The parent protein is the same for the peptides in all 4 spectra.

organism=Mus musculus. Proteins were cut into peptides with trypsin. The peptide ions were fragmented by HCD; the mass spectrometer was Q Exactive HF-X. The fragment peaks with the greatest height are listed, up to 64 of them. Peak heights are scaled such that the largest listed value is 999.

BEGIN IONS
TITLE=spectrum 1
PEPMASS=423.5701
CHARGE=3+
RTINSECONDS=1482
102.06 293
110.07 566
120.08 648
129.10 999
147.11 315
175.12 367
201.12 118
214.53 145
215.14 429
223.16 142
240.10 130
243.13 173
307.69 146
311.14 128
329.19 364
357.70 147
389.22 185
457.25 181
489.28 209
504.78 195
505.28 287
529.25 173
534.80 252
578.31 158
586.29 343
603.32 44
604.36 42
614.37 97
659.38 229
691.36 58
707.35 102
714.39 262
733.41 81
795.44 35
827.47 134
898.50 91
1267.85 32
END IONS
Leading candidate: IEQALKEQPGR 99%
Peaks accounted for: y1 at 175.12; y3 at 329.19; y4 at 457.25; y5 at 586.29; y6 at 714.39; y6++ at 357.70; y7 at 827.47; y8 at 898.50; y10++ at 578.31; b2 at 243.13; y9-H2O++ at 504.78; y9-NH3++ at 505.28; a2 at 215.14; Imm-E at 102.06

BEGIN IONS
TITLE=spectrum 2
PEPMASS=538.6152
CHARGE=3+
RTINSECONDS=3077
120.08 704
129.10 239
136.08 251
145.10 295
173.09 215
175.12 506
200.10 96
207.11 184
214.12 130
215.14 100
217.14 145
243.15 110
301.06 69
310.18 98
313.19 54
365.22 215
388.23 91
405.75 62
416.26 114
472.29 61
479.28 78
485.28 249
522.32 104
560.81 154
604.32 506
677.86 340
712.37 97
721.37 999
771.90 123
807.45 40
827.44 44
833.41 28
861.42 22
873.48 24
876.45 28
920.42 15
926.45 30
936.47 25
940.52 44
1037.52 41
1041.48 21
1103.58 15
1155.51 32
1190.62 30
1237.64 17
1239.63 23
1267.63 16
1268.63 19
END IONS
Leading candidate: ATSFSYLDRTPSLR 99%
Peaks accounted for: y1 at 175.12; y4 at 472.29; y6++ at 365.22; y8++ at 479.28; y9++ at 560.81; y10++ at 604.32; y11++ at 677.86; y12++ at 721.37; y13++ at 771.90; b2 at 173.09; y7-NH3 at 827.44; y8-NH3 at 940.52; y9-NH3 at 1103.58; y10-NH3 at 1190.62; y12-H2O++ at 712.37; a2 at 145.10; Imm-F at 120.08; Imm-Y at 136.08

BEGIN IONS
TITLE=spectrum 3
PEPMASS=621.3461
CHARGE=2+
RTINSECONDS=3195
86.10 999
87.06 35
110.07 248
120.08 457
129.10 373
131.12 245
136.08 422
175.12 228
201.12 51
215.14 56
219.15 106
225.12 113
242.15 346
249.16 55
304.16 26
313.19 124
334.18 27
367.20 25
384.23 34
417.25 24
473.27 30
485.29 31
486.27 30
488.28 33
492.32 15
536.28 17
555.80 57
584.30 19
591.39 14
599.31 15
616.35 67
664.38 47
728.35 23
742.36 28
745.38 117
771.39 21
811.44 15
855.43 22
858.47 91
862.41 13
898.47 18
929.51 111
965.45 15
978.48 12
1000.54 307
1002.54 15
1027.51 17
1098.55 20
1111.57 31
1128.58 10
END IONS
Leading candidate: LQAALEQALER 99%
Peaks accounted for: y1 at 175.12; y2 at 304.16; y3 at 417.25; y4 at 488.28; y5 at 616.35; y6 at 745.38; y7 at 858.47; y8 at 929.51; y9 at 1000.54; b2 at 242.15; b3 at 313.19; b4 at 384.23; y6-NH3 at 728.35; y10-NH3 at 1111.57; y10-H2O++ at 555.80; b2-NH3 at 225.12; b4-NH3 at 367.20; Imm-L/I at 86.10

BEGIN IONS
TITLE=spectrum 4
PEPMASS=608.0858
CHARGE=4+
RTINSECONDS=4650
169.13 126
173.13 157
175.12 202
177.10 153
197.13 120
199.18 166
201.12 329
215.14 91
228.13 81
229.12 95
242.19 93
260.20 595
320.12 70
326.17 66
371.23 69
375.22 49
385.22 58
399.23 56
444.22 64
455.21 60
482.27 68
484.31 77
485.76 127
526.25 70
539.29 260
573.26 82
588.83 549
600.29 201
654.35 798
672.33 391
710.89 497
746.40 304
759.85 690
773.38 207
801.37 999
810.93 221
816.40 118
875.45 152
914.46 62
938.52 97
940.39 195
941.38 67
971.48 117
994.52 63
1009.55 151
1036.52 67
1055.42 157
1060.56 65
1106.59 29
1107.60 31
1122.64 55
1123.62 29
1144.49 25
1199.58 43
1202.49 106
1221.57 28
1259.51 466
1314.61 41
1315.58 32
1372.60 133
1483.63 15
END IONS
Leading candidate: LKELPVEEALMVNLGSDRFIR 99%
Peaks accounted for: y1 at 175.12; y8++ at 482.27; y9++ at 539.29; y10++ at 588.83; y11++ at 654.35; y12++ at 710.89; y13++ at 746.40; y14++ at 810.93; y15++ at 875.45; b2 at 242.19; b3 at 371.23; b4 at 484.31; b8 at 938.52; b9 at 1009.55; b10 at 1122.64; y9-NH3 at 1060.56; PVE internal at 326.17; PVEE internal at 455.21; PVEEA internal at 526.25

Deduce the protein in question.
DENN domain-containing protein 2B (Dennd2b, Q924W7).

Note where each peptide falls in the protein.
ATSFSYLDRTPSLR (95-108), IEQALKEQPGR (285-295), LKELPVEEALMVNLGSDRFIR (956-976), LQAALEQALER (989-999).

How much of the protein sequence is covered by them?
A total of 57 of 1134 residues (5%).